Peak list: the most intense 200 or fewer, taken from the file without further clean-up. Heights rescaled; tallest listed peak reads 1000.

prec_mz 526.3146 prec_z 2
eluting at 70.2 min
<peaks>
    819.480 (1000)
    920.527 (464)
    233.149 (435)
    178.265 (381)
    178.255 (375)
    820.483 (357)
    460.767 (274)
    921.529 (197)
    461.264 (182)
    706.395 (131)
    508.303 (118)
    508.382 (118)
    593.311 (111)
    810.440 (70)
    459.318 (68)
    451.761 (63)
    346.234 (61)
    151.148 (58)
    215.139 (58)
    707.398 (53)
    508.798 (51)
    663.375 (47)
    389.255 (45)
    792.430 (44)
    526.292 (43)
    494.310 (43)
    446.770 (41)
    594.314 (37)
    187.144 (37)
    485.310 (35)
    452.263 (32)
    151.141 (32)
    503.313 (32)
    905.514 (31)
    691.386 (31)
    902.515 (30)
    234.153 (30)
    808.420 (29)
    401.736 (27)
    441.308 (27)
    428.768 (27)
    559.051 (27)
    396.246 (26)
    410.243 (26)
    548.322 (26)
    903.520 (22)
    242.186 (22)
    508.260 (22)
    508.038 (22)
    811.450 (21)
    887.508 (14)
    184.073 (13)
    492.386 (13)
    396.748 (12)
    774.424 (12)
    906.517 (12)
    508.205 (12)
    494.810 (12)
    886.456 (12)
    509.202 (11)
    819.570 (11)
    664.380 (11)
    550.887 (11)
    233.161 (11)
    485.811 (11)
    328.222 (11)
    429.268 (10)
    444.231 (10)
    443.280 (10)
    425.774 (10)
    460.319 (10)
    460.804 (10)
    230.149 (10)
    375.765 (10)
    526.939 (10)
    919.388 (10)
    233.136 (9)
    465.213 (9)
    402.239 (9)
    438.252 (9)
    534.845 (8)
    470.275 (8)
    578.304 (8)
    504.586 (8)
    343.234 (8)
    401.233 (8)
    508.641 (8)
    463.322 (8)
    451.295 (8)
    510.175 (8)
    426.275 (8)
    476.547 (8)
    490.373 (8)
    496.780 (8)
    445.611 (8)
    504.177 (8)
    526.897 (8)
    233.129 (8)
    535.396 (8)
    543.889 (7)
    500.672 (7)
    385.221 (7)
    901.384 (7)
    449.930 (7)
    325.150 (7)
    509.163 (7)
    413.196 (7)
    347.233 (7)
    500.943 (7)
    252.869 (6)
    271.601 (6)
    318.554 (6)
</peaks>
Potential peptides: {"KLFGM[+15.9949]IITI": "99%"}
Modifications: oxidation on M5; Molecular formula: C50H86N10O12S; Calculated monoisotopic mass: 1050.6147 Da; Precursor error: -0.1 ppm; Intensity explained: 63%; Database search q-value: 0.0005; Order not fixed by the main ion series: K1-L2, G4-M5
Labelled peaks: 819.480 b7, 920.527 b8, 233.149 y2, 820.483 b7 13C, 460.767 b8++, 921.529 b8 13C, 706.395 b6, 593.311 b5, 810.440 y7, 459.318 y4, 451.761 b8-H2O++, 346.234 y3, 215.139 y2-H2O, 707.398 b6 13C, 663.375 y6, 389.255 b3, 792.430 y7-H2O, 594.314 b5 13C, 452.263 b8-H2O++ 13C, 905.514 y8-H2O, 902.515 b8-H2O, 234.153 y2 13C, 441.308 y4-H2O, 410.243 b7++, 903.520 b8-H2O 13C, 242.186 b2, 811.450 y7 13C, 906.517 y8-H2O 13C, 664.380 y6 13C, 328.222 y3-H2O, 460.319 y4 13C, 465.213 internal LFGM[+15.9949], 401.233 b7-H2O++, 347.233 y3 13C

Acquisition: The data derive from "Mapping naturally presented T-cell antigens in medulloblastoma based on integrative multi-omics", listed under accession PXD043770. Organism(s): Homo sapiens. The sample: material: brain tumor tissue; clinical group: medulloblastoma; extract: HLA class I immunoprecipitation (W6/32). No enzymatic digestion preceded the measurement of these peptides. Fragment spectra were generated by CID and measured on Orbitrap Fusion Lumos.